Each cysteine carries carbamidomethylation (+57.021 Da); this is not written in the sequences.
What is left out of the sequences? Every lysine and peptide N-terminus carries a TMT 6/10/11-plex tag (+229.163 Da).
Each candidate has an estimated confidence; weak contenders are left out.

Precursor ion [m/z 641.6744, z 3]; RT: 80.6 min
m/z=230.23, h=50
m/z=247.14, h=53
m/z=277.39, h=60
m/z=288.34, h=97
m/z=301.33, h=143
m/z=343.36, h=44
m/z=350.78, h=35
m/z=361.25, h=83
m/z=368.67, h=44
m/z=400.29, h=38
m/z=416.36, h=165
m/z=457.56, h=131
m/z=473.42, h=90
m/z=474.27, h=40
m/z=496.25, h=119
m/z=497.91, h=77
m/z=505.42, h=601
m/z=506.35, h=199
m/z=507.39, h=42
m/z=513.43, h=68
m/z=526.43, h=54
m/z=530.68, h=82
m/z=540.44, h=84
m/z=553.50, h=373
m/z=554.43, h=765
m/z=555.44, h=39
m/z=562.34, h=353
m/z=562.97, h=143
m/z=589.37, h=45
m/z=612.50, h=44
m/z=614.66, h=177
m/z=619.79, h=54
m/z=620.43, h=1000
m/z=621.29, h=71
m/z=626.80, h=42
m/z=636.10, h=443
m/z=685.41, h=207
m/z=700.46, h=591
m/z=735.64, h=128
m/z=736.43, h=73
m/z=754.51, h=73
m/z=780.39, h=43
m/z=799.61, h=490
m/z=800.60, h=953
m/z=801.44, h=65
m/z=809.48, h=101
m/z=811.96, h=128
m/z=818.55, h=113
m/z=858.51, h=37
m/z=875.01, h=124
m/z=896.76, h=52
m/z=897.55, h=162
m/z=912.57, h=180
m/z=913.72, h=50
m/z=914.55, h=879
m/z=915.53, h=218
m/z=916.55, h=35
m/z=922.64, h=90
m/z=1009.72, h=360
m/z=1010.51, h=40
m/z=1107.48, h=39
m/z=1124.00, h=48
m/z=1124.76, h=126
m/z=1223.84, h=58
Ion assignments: y2 = 288.34, y3 = 416.36, y4 = 553.50, y4 2+ = 277.39, y5 = 700.46, y5 2+ = 350.78, y6 = 799.61, y6 2+ = 400.29, y7 = 912.57, y8 = 1009.72, y8 2+ = 505.42, y9 2+ = 562.34, y14 2+ = 811.96, b1 = 301.33, b4 = 554.43, b6 = 800.60, b7 = 914.55, b9 = 1124.76, b10 = 1223.84, b10 2+ = 612.50, b13 2+ = 818.55, b14 2+ = 875.01, b7-NH3 = 897.55, b13-H2O 2+ = 809.48, a4 = 526.43, b5 or y11 2+ = 685.41, p-H2O 3+ = 636.10, b4 isotope = 555.44, b6 isotope = 801.44, y7 isotope = 913.72, b7 isotope = 915.53
Best match: APGVMDNPLVM(ox)HQLR - 0.99
PTMs: oxidation on M11 | Formula: C80[13C]4H140N23[15N]O23S2 | Calculated mass: 1922.0069 Da | Explained intensity: 70% | Organism: Mus musculus | Residues the ladder does not order: P2-V4, M5-D6

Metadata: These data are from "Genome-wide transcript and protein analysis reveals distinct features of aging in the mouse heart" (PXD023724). Sampled organism(s): Mus musculus. Whole hearts lysed in SDS buffer, reduced/alkylated, methanol/chloroform precipitated, Lys-C/trypsin digested, TMT 10-plex labelled, basic reversed-phase fractionated into 24 fractions, LC-MS/MS on Orbitrap Fusion. Experimental condition: strain: Diversity Outbred; material: heart; mixed in run: 10 mice of ages 6, 12 and 18 months, both sexes. Digestion was done with trypsin. The measurements used Orbitrap Fusion as the mass spectrometer and CID for fragmentation. MS2 resolution: low (0.5 m/z tolerance).